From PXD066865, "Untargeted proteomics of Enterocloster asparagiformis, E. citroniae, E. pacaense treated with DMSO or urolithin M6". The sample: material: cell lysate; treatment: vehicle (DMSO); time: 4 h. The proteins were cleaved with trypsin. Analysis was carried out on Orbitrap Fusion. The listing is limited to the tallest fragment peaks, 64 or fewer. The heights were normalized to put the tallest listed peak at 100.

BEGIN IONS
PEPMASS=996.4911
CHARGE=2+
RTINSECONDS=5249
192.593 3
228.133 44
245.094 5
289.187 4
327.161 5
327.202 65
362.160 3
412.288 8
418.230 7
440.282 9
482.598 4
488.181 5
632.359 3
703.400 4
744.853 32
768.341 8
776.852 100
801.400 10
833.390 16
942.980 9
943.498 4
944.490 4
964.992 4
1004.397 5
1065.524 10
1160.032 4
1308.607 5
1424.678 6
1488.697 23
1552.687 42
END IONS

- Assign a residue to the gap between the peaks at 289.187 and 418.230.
  A residue mass of 129.043, that of glutamate (E), matches the observed gap of 129.043.

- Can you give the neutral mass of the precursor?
  The m/z less the proton mass (1.00728), all multiplied by 2, is 1990.968 Da.

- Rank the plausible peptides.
  LNVLPM[Oxidation]DQGSM[Oxidation]AATIEAAK, firm

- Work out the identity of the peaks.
  228.133 [b2]; 245.094 [internal PM[Oxidation]]; 289.187 [y3]; 327.202 [b3]; 412.288 [a4]; 418.230 [y4]; 440.282 [b4]; 488.181 [internal PM[Oxidation]DQ]; 632.359 [y6]; 703.400 [y7]; 744.853 [y15-CH4SO^2+]; 768.341 [y15-NH3^2+]; 776.852 [y15^2+]; 833.390 [y16^2+]; 1065.524 [y11]; 1308.607 [y13]; 1488.697 [y15-CH4SO]; 1552.687 [y15]

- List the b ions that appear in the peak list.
  b2, b3 and b4.

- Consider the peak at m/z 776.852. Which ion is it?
  That peak, m/z 776.852, is y15^2+: the last 15 residues (PMDQGSMAATIEAAK), charge 2+.

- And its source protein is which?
  Uroporphyrinogen decarboxylase (ABID13_002836, A0A3E2VSA2, Enterocloster citroniae), residues 103 to 121; the same sequence is also encoded elsewhere (other genes: 1).

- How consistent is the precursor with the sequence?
  The m/z should be 996.4925 in theory, so the error is -1.4 ppm.